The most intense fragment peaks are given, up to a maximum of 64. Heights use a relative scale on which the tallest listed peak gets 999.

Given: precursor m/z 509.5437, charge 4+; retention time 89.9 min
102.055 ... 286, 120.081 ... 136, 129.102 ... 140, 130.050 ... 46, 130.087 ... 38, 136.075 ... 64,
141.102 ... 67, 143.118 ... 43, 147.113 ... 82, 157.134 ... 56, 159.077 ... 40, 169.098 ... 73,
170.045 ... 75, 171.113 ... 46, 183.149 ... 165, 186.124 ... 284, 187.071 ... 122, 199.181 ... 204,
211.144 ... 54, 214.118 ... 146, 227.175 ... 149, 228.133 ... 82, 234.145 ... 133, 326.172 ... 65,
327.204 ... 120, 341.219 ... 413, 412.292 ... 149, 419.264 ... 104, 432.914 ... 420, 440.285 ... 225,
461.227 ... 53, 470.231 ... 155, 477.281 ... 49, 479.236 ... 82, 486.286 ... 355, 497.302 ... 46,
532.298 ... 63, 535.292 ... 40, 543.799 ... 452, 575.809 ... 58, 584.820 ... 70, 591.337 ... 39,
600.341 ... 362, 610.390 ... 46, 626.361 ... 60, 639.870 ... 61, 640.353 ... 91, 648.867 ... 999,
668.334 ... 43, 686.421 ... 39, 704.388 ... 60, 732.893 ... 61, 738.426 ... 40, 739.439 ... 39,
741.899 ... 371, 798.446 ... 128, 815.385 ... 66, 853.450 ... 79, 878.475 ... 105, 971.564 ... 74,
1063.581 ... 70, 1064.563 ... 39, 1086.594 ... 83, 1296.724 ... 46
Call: IINVIGEPIDERGPIK(+57.02)SK
Estimated probability: 90%
Mods: carbamidomethylation on K16 | Elemental formula: C90H155N25O28 | Monoisotopic mass: 2034.1473 Da | Precursor mass error: -0.8 ppm | Matched intensity: 81% | Bond coverage: 13 of 17 | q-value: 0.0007 | Species: Saccharomyces cerevisiae | Measured neutral mass: 2034.146 Da
Assigned peaks: 102.055 = immonium E; 129.102 = y1-H2O; 130.087 = y1-NH3; 143.118 = internal IG-CO; 147.113 = y1; 159.077 = internal GE-CO; 171.113 = internal IG; 183.149 = internal PI-CO; 186.124 = internal NV-CO; 187.071 = internal GE; 199.181 = a2; 211.144 = internal PI; 214.118 = internal NV; 227.175 = b2; 228.133 = internal IN; 234.145 = y2; 326.172 = internal PID; 327.204 = internal INV; 341.219 = b3; 412.292 = a4; 419.264 = y3; 432.914 = y11³⁺; 440.285 = b4; 477.281 = y8-H2O²⁺; 486.286 = y8²⁺; 543.799 = y9²⁺; 591.337 = y10-H2O²⁺; 600.341 = y10²⁺; 610.390 = b6; 640.353 = y11-NH3²⁺; 648.867 = y11²⁺; 668.334 = internal PIDERG; 686.421 = y6; 704.388 = y12-H2O²⁺; 732.893 = y13-H2O²⁺; 739.439 = b7; 741.899 = y13²⁺; 798.446 = y14²⁺; 971.564 = y8; 1086.594 = y9; 1296.724 = y11

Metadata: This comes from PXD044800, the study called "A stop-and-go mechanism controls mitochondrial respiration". Sample origin: Saccharomyces cerevisiae. The sample: material: mitochondria. Digestion was done with trypsin. The instrument was Orbitrap Exploris 480.